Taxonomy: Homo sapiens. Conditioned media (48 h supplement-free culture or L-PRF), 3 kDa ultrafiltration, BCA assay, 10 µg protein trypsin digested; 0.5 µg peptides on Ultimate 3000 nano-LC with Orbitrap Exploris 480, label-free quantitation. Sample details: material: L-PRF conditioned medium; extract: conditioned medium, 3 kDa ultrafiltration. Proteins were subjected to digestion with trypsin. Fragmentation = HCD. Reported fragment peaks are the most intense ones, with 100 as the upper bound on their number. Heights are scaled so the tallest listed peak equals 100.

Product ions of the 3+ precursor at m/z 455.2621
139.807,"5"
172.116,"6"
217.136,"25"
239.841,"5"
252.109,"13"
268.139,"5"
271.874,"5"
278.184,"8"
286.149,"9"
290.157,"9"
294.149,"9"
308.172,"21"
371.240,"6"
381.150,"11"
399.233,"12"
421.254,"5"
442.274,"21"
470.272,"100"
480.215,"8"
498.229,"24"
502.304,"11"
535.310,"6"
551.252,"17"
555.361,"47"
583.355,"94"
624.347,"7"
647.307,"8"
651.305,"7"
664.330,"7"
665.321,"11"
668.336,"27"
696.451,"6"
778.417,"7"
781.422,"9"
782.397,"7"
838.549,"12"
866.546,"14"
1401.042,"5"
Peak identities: b4 = 470.272 | b5 = 583.355 | a5 = 555.361 | y6 = 668.336 | y4 = 498.229 | a4 = 442.274 | internal GIH = 308.172 | b8 = 866.546 | internal HN = 252.109 | a8 = 838.549 | b3 = 399.233 | b9(2+) = 502.304 | internal HNE = 381.150 | y7 = 781.422 | b2 = 286.149 | y4-H2O = 480.215 | y6-NH3 = 651.305 | a3 = 371.240 | b2-H2O = 268.139 | internal LGIH = 421.254
Top hit: ERLAILGIHNEV
Reliability: near certain, 99%
Chemical formula: C60H102N18O18
Precursor mass error: +1.8 ppm
Intensity explained: 75%
Bonds covered: 7 of 11
From protein: Alpha-actinin-1 (ACTN1, P12814)
Measured neutral mass: 1362.764 Da
Stretches of unproven order: E1-R2, G7-I8, N10-V12